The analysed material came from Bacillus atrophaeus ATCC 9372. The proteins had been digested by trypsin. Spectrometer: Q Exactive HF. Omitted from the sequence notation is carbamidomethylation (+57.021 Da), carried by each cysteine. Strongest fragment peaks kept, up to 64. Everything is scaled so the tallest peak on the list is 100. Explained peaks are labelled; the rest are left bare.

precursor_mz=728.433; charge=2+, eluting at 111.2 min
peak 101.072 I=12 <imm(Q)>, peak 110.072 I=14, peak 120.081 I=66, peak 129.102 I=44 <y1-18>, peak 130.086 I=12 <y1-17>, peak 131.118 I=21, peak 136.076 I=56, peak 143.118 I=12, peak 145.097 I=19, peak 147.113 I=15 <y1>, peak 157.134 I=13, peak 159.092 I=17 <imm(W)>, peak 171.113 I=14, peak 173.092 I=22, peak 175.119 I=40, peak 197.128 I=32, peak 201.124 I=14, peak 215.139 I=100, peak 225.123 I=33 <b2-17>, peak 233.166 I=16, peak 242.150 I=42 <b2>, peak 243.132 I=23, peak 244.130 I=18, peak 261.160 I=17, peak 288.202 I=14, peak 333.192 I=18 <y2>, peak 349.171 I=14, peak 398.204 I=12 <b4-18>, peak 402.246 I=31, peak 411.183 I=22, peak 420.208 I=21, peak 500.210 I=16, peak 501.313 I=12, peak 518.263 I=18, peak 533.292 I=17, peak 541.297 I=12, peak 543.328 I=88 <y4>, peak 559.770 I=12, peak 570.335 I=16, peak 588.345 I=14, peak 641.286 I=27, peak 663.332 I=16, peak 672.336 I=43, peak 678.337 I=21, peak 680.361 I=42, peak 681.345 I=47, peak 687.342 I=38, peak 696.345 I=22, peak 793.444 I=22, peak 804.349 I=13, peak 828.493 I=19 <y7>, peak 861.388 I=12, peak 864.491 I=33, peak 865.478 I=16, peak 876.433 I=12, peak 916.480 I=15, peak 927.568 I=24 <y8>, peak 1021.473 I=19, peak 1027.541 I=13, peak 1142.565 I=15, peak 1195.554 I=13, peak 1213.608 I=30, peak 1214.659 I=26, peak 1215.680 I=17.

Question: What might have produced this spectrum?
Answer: IQSSIVTAIPLWK
Conf.: high

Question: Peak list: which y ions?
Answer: y1, y2, y4, y7 and y8.